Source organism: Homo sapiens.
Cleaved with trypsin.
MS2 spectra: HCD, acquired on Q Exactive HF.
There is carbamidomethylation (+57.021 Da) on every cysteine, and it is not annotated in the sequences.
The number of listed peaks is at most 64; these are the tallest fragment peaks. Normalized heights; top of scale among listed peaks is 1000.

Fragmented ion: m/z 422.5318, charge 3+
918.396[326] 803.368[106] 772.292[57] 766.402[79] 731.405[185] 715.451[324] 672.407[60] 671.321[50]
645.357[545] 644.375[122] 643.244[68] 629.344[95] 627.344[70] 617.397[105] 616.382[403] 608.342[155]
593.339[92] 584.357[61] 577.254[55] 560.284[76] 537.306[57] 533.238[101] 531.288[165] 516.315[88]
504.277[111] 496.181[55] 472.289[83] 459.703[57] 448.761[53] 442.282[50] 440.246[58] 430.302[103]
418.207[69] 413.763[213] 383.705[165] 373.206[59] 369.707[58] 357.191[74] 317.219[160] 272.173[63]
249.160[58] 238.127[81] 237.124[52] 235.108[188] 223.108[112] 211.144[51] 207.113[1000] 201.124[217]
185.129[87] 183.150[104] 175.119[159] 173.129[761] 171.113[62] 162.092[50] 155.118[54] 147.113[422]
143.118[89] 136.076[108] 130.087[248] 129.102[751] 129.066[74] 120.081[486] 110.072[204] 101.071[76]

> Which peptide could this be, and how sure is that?
ISFDDQHFEK (prob. 0.99)

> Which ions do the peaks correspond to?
{"a2": 173.129, "y1-H2O": 129.102, "imm(F)": 120.081, "y1": 147.113, "y7": 918.396, "y1-NH3": 130.087, "b2": 201.124, "imm(H)": 110.072, "y6": 803.368, "y8++": 533.238, "imm(Q)": 101.071, "y4": 560.284, "y7++": 459.703, "internal DDQH": 496.181, "y5-NH3": 671.321}
Probable second peptide in the scan: KVWIGIK (2+, m/z 422.28): y3 317.219, y4 430.302, b5 584.357, y5 616.382, y6 715.451